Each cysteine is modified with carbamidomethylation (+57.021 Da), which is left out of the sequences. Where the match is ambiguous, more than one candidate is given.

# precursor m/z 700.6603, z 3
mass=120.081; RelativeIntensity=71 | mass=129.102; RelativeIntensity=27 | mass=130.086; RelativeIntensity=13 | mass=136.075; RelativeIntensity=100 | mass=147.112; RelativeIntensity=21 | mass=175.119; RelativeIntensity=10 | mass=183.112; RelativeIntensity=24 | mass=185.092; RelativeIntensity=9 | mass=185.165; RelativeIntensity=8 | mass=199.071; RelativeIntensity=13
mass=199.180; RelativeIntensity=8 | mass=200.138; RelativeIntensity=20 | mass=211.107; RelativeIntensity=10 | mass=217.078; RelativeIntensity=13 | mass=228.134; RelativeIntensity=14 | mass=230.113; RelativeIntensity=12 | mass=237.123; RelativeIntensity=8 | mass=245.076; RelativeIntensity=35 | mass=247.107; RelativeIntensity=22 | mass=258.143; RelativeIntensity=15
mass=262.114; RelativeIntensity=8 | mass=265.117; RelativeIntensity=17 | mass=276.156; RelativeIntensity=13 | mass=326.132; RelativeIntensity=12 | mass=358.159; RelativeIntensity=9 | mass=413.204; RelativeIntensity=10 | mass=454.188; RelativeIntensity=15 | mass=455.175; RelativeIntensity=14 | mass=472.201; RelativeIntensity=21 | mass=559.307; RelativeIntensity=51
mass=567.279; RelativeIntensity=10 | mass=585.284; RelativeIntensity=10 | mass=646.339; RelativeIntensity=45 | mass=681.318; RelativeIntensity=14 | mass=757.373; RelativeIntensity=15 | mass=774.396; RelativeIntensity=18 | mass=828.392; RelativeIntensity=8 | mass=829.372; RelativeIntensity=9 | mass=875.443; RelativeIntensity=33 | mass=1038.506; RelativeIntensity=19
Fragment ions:
| m/z | ion |
|---|---|
| 136.075 | imm(Y) |
| 120.081 | imm(F) |
| 559.307 | y5 |
| 646.339 | y6 |
| 245.076 | internal DE |
| 875.443 | y8 |
| 129.102 | y1-H2O |
| 247.107 | internal YT-H2O |
| 147.112 | y1 |
| 472.201 | b4 |
| 200.138 | a2 |
| 1038.506 | y9 |
| 774.396 | y7 |
| 265.117 | internal YT |
| 258.143 | y2-H2O |
| 757.373 | y7-NH3 |
| 454.188 | b4-H2O |
| 228.134 | b2 |
| 455.175 | b4-NH3 |
| 681.318 | b6-H2O |
| 130.086 | y1-NH3 |
| 276.156 | y2 |
| 326.132 | b3-NH3 |
| 230.113 | internal TQ |
| 413.204 | internal PSVE |
| 567.279 | b5-H2O |
| 585.284 | b5 |
| 211.107 | b2-NH3 |
| 185.092 | internal SP |
| 358.159 | internal DEI |
| 829.372 | b7-NH3 |
| 237.123 | internal YT-CO |
| 828.392 | b7-H2O |
Proposed sequence: QVDEINFSEYTQSPSVEK
Certainty: secure
Also possible: n/a
Mods: none | Molecular formula: C91H138N22O35 | Theoretical neutral mass: 2098.9695 Da | Error: -5.0 ppm | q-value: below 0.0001 | Protein: Transcription initiation factor TFIID subunit 7-like (Taf7l, Q9D3R9) | Position in protein: 255-272 | Organism: Mus musculus | Observed mass: 2098.959 Da | Order not fixed by the main ion series: Q1-V2, D3-E4, N6-E9, P14-V16

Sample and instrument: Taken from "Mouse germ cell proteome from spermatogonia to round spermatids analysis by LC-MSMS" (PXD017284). The sample originates from Mus musculus. Conditions of this sample: material: male germ cells; fraction: fraction 1. Digestion was done with trypsin. Instrument: Q Exactive HF; fragmentation: HCD.